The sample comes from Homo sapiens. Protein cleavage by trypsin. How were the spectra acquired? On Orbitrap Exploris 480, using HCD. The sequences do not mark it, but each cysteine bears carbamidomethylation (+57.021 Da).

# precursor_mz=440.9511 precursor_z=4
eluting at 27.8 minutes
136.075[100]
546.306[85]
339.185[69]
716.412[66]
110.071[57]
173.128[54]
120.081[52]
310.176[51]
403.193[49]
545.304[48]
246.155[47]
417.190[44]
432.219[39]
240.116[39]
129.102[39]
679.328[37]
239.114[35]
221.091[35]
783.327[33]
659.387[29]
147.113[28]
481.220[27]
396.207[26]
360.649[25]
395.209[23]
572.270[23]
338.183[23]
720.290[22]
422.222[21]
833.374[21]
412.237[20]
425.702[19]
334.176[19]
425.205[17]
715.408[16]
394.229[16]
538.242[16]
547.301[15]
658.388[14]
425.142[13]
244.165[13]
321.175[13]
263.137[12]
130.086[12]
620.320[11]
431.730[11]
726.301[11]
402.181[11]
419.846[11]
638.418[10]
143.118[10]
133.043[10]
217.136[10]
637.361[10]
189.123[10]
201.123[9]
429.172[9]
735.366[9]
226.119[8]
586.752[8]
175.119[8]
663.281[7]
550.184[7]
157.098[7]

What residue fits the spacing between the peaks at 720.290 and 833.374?
They sit 113.084 apart, and that matches leucine or isoleucine (L/I) (residue mass 113.084).

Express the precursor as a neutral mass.
The value is 1759.775 Da, the product of (m/z − 1.00728) and 4.

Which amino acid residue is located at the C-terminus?
Lysine, symbol K.

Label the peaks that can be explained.
147.113,y1 +K
310.176,y2 +Y
425.205,y3 +D
572.270,y4 +F
550.184,b4
720.290,b6 +LG
360.649,b6^2+
833.374,b7 +I
417.190,b7^2+
481.220,b8^2+ +Q
538.242,b9^2+ +N
129.102,y1-H2O
130.086,y1-NH3
783.327,y6-NH3
586.752,b10-NH3^2+
110.071,Imm-H
120.081,Imm-F
133.043,Imm-C(cam)
136.075,Imm-Y

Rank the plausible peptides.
{"DCHHLGIQNNFDYK": 0.99}
Probably co-isolated: YGILADAR [z=2] - y1 175.119, b2 221.091, y2 246.155, b3 334.176, y4 432.219, y5 545.304, y6 658.388, y7 715.408